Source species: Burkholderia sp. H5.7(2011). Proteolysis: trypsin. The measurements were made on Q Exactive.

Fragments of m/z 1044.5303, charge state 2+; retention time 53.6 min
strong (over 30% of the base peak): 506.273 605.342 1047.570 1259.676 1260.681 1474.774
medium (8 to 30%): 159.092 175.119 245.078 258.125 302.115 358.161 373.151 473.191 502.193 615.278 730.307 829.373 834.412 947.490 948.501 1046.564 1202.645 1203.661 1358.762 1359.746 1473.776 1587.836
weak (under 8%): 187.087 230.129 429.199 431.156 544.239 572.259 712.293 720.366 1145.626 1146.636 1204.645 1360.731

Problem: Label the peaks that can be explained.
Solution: 506.273: y_4 | 1259.676: y_12 | 605.342: y_5 | 1047.570: y_9+i | 1046.564: y_9 | 948.501: y_8+i | 373.151: b_3 | 258.125: b_2 | 834.412: y_7 | 947.490: y_8 | 502.193: b_4 | 1473.776: y_14 | 245.078: internal DE | 175.119: y_1 | 1358.762: y_13 | 358.161: internal DEL | 730.307: b_6 | 473.191: internal DELD | 1202.645: y_11 | 302.115: internal WD | 159.092: imm(W) | 615.278: b_5 | 829.373: b_7 | 720.366: y_6 | 544.239: internal WDEL | 1145.626: y_10 | 712.293: b_6-H2O | 230.129: a_2 | 431.156: internal WDE

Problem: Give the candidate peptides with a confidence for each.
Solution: AWDELDVGGVVINDVPSFR
Confidence: 0.99
Next best: none